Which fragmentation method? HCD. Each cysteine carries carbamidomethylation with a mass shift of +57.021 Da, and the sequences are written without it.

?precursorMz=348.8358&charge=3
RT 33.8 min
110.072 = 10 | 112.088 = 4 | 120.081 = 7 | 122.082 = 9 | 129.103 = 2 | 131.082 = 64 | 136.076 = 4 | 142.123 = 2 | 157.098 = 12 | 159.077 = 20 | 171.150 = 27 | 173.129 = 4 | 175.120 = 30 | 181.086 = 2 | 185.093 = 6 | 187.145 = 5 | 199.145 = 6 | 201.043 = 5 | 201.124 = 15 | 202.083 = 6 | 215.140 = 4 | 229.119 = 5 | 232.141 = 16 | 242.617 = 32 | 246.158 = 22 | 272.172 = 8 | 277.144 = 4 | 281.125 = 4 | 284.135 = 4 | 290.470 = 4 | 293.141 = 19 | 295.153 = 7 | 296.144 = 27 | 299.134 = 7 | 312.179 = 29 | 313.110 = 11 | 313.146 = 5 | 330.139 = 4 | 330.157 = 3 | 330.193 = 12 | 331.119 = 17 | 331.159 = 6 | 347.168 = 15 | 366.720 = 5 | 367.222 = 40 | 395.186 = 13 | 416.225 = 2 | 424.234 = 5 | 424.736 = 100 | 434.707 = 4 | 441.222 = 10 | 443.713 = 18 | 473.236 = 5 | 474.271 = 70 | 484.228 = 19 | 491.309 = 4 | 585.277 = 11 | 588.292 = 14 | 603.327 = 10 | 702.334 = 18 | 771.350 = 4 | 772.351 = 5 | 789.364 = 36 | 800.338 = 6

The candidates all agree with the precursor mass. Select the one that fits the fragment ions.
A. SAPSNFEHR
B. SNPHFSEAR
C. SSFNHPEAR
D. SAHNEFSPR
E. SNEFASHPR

A - SAPSNFEHR.

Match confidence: 99%
Annotated peaks:
a2+ 131.082
y6+ 789.364
y1+ 175.120
y2+ 312.179
y7+++ 296.144
b2+ 159.077
y5+ 702.334
y7++ 443.713
y4+ 588.292
y6++ 395.186
Imm-H 110.072
y3+ 441.222
Imm-F 120.081
int(PSN) 299.134
y2-NH3+ 295.153
y6-H2O+ 771.350
y7-H2O++ 434.707
int(PSN-H2O) 281.125
Imm-R-NH3 112.088